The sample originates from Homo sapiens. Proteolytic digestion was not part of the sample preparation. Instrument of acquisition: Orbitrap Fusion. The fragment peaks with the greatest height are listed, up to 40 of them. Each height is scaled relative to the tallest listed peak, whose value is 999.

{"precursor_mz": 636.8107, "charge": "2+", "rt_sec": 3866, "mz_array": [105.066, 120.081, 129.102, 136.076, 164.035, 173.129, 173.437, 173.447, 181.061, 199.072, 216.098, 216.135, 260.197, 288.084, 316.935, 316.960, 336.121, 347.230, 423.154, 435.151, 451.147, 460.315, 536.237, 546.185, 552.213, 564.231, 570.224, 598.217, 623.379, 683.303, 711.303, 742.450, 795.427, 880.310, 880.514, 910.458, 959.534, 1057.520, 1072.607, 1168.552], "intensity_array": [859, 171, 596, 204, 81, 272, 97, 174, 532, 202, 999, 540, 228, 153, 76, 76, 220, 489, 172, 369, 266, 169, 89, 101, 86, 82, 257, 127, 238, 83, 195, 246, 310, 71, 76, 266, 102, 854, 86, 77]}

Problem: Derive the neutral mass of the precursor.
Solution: 1271.607 Da. Working: subtract the proton mass 1.00728 from the m/z, then multiply by 2.

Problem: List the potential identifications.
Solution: SQFDGDYISKL
How sure: 99%

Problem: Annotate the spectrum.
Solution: 260.197 y2, 347.230 y3, 460.315 y4, 623.379 y5, 795.427 y7, 910.458 y8, 1057.520 y9, 216.098 b2, 1168.552 y10-NH3, 199.072 b2-NH3, 216.135 int. SK, 288.084 int. DGD, 336.121 int. GDY, 435.151 int. FDGD, 451.147 int. DGDY, 120.081 imm F, 136.076 imm Y

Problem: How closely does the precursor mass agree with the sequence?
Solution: We calculate m/z 636.8090, so the error is +2.7 ppm.

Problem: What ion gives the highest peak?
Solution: It is b2 at m/z 216.098: the first 2 residues (SQ), charge 1+.